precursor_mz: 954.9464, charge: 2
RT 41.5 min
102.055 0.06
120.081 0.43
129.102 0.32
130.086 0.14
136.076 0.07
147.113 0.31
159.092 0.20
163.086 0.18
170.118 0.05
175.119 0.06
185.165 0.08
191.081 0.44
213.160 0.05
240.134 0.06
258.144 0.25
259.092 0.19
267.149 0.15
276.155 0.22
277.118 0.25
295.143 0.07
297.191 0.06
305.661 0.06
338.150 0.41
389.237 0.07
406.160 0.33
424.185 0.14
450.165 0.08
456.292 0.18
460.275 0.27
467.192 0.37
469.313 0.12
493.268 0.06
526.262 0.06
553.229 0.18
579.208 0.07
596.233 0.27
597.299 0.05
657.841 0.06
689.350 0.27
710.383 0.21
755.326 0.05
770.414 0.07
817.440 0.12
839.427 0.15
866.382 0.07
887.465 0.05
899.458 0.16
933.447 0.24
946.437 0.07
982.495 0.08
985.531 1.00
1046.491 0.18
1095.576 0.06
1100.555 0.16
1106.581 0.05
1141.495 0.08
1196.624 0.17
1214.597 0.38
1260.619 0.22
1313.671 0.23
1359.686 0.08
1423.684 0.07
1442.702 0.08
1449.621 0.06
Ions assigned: 102.06 -> imm(E); 120.08 -> imm(F); 129.10 -> y1-H2O; 130.09 -> y1-NH3; 147.11 -> y1; 163.09 -> a1; 191.08 -> b1; 258.14 -> y2-H2O; 259.09 -> int. EE; 276.16 -> y2; 277.12 -> int. FE; 297.19 -> int. PAK; 338.15 -> b2; 389.24 -> y3; 406.16 -> int. FEE; 460.28 -> y4; 467.19 -> b3; 493.27 -> y9^2+; 526.26 -> int. PAKND; 596.23 -> b4; 597.30 -> int. PAKNDA; 689.35 -> y6; 817.44 -> y7; 946.44 -> precursor-NH3^2+; 985.53 -> y9; 1100.56 -> y10; 1214.60 -> y11; 1313.67 -> y12; 1442.70 -> y13; 1449.62 -> b12
Top hit: [Carbamyl]-FFEEVNDPAKNDALEK
Est. probability: 0.90
Theoretical neutral mass: 1907.8901 Da; Precursor error: -6.2 ppm; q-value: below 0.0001; Protein: Very long-chain specific acyl-CoA dehydrogenase, mitochondrial (Acadvl, P50544); Order taken from the database: P8-A9, N11-D12

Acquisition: In terms of species, the sample is from Mus musculus. The sample: strain: NIH3T3; material: cell lysate; extract: biotinylated 20(S)-hydroxycholesterol probe pulldown. Enzyme used for proteolysis: trypsin. Fragmentation mode: HCD.